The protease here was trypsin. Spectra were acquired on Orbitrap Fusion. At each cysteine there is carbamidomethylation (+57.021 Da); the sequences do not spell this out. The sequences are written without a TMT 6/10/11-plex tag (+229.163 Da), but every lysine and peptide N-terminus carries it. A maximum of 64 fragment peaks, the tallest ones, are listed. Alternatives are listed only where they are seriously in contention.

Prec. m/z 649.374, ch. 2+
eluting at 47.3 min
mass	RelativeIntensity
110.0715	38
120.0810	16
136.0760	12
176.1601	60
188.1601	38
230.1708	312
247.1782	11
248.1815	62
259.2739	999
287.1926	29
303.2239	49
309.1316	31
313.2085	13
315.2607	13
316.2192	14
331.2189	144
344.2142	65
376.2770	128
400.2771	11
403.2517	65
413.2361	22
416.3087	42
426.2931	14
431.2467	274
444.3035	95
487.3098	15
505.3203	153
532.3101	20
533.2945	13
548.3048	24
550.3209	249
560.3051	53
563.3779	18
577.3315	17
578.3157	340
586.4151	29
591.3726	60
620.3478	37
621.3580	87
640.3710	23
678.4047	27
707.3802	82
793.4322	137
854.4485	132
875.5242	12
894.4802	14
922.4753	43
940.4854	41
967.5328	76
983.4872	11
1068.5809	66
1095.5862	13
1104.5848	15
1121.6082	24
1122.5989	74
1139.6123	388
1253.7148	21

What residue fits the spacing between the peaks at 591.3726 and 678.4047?
That is a gap of 87.0321, so it matches serine (S) (residue mass 87.0320).

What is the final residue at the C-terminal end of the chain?
Lysine, K.

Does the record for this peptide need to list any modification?
No, none to report.

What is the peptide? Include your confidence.
* TIFSDEK, probability 99%

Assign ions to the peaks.
120.0810 = imm(F); 230.1708 = tag ion; 303.2239 = a(1); 331.2189 = b(1); 376.2770 = y(1); 416.3087 = a(2); 426.2931 = b(2)-H2O; 444.3035 = b(2); 487.3098 = y(2)-H2O; 505.3203 = y(2); 563.3779 = a(3); 591.3726 = b(3); 620.3478 = y(3); 640.3710 = precursor-H2O^2; 678.4047 = b(4); 707.3802 = y(4); 793.4322 = b(5); 854.4485 = y(5); 894.4802 = a(6); 922.4753 = b(6); 967.5328 = y(6)

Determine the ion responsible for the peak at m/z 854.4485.
The ion observed at m/z 854.4485 is y(5). It represents the last 5 residues (FSDEK), charge 1+.

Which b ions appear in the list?
b1, b2, b3, b4, b5 and b6.

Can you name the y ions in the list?
y1, y2, y3, y4, y5 and y6.